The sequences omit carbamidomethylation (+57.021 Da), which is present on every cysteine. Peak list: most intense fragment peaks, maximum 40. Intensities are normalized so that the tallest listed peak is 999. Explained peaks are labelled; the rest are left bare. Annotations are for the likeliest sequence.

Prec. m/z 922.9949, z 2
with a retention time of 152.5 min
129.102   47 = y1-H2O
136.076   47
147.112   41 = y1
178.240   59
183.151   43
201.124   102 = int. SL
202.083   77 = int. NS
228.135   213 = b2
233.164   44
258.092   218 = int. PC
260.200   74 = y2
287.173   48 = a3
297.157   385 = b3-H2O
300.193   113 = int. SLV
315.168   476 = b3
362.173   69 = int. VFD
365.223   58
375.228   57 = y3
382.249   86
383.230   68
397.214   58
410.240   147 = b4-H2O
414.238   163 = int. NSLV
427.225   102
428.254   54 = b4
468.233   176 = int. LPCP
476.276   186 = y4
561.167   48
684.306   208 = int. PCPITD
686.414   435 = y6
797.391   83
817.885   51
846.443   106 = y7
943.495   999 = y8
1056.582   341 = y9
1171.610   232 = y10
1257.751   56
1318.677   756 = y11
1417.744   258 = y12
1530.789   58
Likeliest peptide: INSLVFDLPCPITDLK, probability 0.99
Formula: C84H137N19O25S
Calculated mass: 1843.9754 Da
Share of listed intensity explained: 87%
Cleavages seen: 13 of 15
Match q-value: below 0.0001
Protein: Nucleoporin SEH1 (npp-18, O45933)
Protein positions: 217-232
Organism: Caenorhabditis elegans
Neutral mass: 1843.975 Da
Residues whose order the peaks leave open: I1-N2, P11-I12

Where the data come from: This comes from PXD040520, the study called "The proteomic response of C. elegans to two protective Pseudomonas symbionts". The sample derives from Caenorhabditis elegans. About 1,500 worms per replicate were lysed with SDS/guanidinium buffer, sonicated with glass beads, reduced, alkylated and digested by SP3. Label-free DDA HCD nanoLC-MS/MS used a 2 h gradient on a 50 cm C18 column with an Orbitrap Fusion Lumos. The enzyme used for digestion was trypsin. Instrument: Orbitrap Fusion Lumos, HCD.